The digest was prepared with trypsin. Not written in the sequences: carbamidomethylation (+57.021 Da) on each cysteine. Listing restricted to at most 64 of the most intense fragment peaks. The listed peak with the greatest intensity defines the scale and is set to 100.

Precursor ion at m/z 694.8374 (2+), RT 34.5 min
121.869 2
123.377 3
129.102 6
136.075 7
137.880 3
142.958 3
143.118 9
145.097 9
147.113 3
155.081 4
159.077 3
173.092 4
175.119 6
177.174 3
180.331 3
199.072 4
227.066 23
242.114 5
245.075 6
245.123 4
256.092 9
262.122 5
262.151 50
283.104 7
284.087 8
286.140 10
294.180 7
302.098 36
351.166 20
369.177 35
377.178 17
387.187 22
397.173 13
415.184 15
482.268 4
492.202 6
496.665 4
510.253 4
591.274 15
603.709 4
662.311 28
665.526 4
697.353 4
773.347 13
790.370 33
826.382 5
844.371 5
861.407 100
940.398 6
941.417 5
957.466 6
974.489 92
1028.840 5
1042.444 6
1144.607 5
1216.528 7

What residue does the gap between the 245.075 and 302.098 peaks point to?
Delta = 57.023; match: glycine (G) (residue mass 57.021).

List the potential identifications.
EDGIIAQAVDDSR, probability 0.99

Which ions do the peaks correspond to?
175.119 -> y(1), 262.151 -> y(2), 377.178 -> y(3), 492.202 -> y(4), 591.274 -> y(5), 662.311 -> y(6), 790.370 -> y(7), 861.407 -> y(8), 974.489 -> y(9), 245.075 -> b(2), 302.098 -> b(3), 415.184 -> b(4), 245.123 -> y(2)-NH3, 773.347 -> y(7)-NH3, 957.466 -> y(9)-NH3, 227.066 -> b(2)-H2O, 284.087 -> b(3)-H2O, 397.173 -> b(4)-H2O, 510.253 -> b(5)-H2O, 387.187 -> a(4), 286.140 -> int(DGI)

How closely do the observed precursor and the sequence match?
The expected m/z is 694.8362, making the error +1.7 ppm.

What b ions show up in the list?
b2, b3 and b4.